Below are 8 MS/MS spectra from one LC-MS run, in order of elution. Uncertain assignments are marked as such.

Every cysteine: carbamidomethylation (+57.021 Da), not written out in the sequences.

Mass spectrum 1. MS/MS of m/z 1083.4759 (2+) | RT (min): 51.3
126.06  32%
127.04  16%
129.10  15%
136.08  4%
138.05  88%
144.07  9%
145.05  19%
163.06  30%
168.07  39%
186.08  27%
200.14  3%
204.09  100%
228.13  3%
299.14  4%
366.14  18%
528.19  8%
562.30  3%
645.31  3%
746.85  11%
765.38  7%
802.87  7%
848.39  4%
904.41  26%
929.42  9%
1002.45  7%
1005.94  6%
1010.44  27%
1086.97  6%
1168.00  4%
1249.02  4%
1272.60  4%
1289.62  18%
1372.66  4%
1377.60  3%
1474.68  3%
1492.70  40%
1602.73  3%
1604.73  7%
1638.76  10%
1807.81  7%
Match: unassigned

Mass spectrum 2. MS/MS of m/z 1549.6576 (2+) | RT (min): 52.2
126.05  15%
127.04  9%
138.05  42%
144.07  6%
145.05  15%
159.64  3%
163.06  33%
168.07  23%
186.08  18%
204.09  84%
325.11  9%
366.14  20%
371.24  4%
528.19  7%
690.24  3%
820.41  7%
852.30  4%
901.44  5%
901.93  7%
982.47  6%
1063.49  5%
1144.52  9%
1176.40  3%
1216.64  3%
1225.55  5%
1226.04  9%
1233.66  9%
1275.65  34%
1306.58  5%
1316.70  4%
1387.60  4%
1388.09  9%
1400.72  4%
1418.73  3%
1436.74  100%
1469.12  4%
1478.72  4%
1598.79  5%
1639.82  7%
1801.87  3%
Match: not identified

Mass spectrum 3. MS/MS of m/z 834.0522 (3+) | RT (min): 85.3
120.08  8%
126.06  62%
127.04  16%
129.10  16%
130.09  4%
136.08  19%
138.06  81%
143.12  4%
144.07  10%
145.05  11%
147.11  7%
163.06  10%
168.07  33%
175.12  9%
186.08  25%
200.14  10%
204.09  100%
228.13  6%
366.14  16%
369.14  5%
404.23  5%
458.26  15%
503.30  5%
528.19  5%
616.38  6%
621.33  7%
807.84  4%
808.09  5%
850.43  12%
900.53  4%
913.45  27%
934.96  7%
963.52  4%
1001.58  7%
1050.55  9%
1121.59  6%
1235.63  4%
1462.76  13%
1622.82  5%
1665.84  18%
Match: YGN[+876.3223]DTATANVIVTGAR at M+1 [strong]
Share of listed intensity explained: 57% | Bonds covered: 6 of 15
Identified fragments:
  136.08 immonium Y
  138.06 HexNAc fragment oxonium
  144.07 HexNAc fragment oxonium
  168.07 HexNAc-2H2O oxonium
  175.12 y1
  186.08 HexNAc-H2O oxonium
  204.09 HexNAc oxonium
  366.14 HexHexNAc oxonium
  404.23 y4
  503.30 y5
  528.19 Hex2HexNAc oxonium
  616.38 y6
  900.53 y9
  913.45 Y1²⁺
  1001.58 y10
  1622.82 Y0

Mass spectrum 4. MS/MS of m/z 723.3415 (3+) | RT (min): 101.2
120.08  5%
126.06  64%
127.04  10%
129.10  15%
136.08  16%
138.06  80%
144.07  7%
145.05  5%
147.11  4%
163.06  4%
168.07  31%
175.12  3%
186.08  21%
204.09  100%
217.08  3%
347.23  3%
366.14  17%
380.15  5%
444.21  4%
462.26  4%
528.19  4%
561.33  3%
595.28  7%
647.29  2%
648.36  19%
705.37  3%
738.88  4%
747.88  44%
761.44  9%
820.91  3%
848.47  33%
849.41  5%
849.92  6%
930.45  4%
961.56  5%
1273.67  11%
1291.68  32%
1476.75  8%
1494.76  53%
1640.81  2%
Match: ESN[+876.3223]ISISVDSLK [strong]
Precursor error: +6.3 ppm | Share of listed intensity explained: 76% | Bonds covered: 9 of 11
Identified fragments:
  129.10 y1-H2O
  138.06 HexNAc fragment oxonium
  144.07 HexNAc fragment oxonium
  147.11 y1
  168.07 HexNAc-2H2O oxonium
  186.08 HexNAc-H2O oxonium
  204.09 HexNAc oxonium
  217.08 b2
  347.23 y3
  366.14 HexHexNAc oxonium
  444.21 b4
  462.26 y4
  528.19 Hex2HexNAc oxonium
  561.33 y5
  648.36 y6
  747.88 Y1²⁺
  761.44 y7
  820.91 Y1+Fuc²⁺
  848.47 y8
  930.45 Y3²⁺
  961.56 y9
  1291.68 Y0
  1494.76 Y1
  1640.81 Y1+Fuc

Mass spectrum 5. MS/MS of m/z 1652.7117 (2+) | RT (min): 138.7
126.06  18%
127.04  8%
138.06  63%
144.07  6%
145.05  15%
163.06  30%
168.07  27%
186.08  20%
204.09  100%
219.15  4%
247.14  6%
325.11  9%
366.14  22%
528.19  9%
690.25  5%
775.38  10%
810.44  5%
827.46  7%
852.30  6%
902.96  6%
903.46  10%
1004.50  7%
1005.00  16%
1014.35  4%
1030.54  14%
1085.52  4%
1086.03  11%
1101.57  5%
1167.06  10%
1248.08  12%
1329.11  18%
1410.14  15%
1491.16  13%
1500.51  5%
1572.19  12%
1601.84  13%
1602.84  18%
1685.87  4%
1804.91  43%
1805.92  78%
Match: none found

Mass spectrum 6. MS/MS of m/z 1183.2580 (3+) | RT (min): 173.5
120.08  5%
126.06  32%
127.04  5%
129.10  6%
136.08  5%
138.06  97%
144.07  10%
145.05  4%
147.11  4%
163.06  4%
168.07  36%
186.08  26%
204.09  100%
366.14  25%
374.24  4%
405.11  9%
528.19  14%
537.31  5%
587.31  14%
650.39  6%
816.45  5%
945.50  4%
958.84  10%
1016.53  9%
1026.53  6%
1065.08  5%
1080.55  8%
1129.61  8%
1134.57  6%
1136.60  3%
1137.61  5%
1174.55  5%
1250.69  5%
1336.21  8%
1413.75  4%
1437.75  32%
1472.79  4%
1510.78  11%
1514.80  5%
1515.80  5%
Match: INESVSQLTNIETIIAETKPDLDK plus an N-glycan near 876 Da; its composition is open [strong]
Identified fragments:
  129.10 y1-H2O
  138.06 HexNAc fragment oxonium
  144.07 HexNAc fragment oxonium
  147.11 y1
  168.07 HexNAc-2H2O oxonium
  186.08 HexNAc-H2O oxonium
  204.09 HexNAc oxonium
  366.14 HexHexNAc oxonium
  528.19 Hex2HexNAc oxonium
  587.31 y5
  816.45 y7
  945.50 y8
  958.84 Y1³⁺
  1016.53 y9
  1026.53 Y2³⁺
  1065.08 y19²⁺
  1080.55 Y3³⁺
  1129.61 y10
  1134.57 Y4³⁺
  1336.21 Y0²⁺
  1437.75 Y1²⁺
  1472.79 y13
  1510.78 Y1+Fuc²⁺

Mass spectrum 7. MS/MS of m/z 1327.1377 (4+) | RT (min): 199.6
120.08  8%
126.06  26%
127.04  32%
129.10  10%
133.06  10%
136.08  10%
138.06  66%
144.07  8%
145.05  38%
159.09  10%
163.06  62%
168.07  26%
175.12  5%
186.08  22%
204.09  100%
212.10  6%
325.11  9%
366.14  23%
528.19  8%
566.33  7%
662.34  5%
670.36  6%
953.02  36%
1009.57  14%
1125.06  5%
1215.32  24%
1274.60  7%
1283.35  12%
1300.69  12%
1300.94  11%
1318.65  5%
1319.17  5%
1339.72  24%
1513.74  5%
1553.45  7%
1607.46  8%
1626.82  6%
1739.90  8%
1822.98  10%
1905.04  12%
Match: no reliable match

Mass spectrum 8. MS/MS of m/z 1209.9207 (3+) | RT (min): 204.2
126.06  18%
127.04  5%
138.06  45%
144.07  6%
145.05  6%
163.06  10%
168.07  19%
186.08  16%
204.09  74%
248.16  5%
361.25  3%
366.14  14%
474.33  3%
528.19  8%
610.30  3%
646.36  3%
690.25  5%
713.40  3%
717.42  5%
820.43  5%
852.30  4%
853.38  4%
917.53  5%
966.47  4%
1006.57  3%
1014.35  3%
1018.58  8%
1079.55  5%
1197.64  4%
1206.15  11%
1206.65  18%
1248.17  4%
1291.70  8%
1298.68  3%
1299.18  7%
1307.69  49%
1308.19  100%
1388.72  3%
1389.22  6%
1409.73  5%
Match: HGQSTVQDLLSNITSIQDLLTK plus an N-glycan near 1216 Da; its composition is open [strong]
Identified fragments:
  138.06 HexNAc fragment oxonium
  144.07 HexNAc fragment oxonium
  168.07 HexNAc-2H2O oxonium
  186.08 HexNAc-H2O oxonium
  204.09 HexNAc oxonium
  248.16 y2
  361.25 y3
  366.14 HexHexNAc oxonium
  474.33 y4
  528.19 Hex2HexNAc oxonium
  610.30 b6
  717.42 y6
  853.38 b8
  917.53 y8
  966.47 b9
  1018.58 y9
  1079.55 b10
  1206.15 Y0²⁺
  1206.65 Y0²⁺ iso1
  1307.69 Y1²⁺
  1308.19 Y1²⁺ iso1

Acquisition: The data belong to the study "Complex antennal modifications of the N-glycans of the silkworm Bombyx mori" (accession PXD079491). This sample is of Bombyx mori origin. Silkworm proteins, HILIC-enriched and trypsin-digested in solution (or gel bands in-gel digested), run on an Ultimate 3000 nano-HPLC with PepMap precolumn and a Q Exactive HF by LC-MS/MS. Recorded for this sample: extract: HILIC glycopeptide enrichment, trypsin in-solution digest. The digesting enzyme was trypsin. Fragment spectra were generated by HCD and measured on Q Exactive HF.